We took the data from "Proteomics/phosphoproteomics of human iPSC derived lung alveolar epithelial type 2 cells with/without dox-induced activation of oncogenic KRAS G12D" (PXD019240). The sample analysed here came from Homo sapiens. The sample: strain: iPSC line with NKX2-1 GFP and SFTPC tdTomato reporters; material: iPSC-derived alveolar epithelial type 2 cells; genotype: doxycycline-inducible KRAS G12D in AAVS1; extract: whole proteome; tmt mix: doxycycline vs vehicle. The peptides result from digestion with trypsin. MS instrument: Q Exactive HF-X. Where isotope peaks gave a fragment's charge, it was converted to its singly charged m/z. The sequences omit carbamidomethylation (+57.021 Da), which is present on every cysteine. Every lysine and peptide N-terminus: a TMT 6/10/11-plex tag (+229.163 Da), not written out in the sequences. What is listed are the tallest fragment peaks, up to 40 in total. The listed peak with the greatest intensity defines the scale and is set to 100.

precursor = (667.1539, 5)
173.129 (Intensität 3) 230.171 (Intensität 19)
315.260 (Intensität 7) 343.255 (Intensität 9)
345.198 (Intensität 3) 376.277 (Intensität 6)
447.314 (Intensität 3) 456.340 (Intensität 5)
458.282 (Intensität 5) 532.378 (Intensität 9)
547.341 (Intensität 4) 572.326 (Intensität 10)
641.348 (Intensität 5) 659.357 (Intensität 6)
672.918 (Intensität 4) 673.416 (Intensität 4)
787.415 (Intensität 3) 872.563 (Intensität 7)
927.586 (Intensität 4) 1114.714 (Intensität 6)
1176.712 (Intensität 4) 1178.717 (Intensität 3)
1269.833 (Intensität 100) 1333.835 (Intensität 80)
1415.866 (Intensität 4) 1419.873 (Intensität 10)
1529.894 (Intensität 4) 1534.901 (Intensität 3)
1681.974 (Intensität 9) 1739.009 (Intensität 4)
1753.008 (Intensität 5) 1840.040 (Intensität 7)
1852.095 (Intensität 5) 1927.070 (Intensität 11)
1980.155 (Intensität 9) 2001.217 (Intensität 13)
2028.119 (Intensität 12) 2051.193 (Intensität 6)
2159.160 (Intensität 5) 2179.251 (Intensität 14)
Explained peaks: y_2 = 532.378, y_8 = 1419.873, y_9 = 1534.901, y_10 = 1681.974, y_11 = 1753.008, y_12 = 1840.040, y_13 = 1927.070, y_14 = 2028.119, y_15 = 2159.160, b_1 = 345.198, b_2 = 458.282, b_3 = 572.326, b_4 = 659.357, b_5 = 787.415, b_4-H2O = 641.348, tag ion = 230.171
Candidate: DLNSQADSLMTSSAFDTSQVKDKR (prob. 99%)
Mass error: -0.1 ppm
Protein's organism: Homo sapiens
Observed mass: 3330.733 Da
Stretches of unproven order: A6-L9, T17-D22, K23-R24